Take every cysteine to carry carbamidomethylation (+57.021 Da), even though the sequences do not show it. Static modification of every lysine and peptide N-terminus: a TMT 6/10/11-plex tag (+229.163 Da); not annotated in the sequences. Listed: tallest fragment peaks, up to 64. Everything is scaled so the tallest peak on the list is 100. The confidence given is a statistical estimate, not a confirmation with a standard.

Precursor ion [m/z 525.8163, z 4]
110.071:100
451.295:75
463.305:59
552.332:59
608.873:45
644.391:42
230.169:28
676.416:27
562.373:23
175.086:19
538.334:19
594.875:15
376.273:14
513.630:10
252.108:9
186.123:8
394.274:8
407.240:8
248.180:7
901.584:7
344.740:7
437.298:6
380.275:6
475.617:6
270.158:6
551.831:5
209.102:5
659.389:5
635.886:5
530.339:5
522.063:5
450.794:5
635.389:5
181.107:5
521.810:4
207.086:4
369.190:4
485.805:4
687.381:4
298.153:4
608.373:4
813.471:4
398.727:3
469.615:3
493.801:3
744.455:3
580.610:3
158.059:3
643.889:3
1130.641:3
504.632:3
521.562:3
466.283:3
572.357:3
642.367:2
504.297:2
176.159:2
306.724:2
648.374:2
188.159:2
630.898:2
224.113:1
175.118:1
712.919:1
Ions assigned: y1 +K at 376.27, y2 +S at 463.31, y3 +V at 562.37, y4 +N at 676.42, y5 +H at 813.47, y5²⁺ at 407.24, b2²⁺ +TK at 344.74, b3²⁺ +V at 394.27, b4 +N at 901.58, b4²⁺ at 451.30, b5²⁺ +W[+15.9949] at 552.33, b6²⁺ +L at 608.87, b7²⁺ +A at 644.39, b8²⁺ +H at 712.92, b8³⁺ at 475.62, b9³⁺ +N at 513.63, y4-NH3 at 659.39, y5-NH3²⁺ at 398.73, b7-H2O²⁺ at 635.39, precursor-NH3⁴⁺ at 521.56, int(AH-CO) at 181.11, int(AH) at 209.10, int(HN-CO) at 224.11, int(HN) at 252.11, imm. H at 110.07, whole tag at 230.17, precursor-NH3⁴⁺ 13C at 521.81, precursor-NH3⁴⁺ 13C2 at 522.06, b7-H2O²⁺ 13C at 635.89
Call: TKVNW[+15.9949]LAHNVSK
P(correct): 90%
PTMs: oxidation on W5 | Formula: C87[13C]12H161N22[15N]3O24 | Bonds covered: 10 of 11 | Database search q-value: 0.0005 | Residues whose order the peaks leave open: T1-K2

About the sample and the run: Organism(s): Mus musculus. Sample conditions: material: CD4+ T cell blasts; extract: streptavidin affinity purification; mixed: p110δ-AviTag vs control pull-down, unstimulated vs TCR-stimulated. The protease here was trypsin. Data were collected with HCD fragmentation on Q Exactive Plus.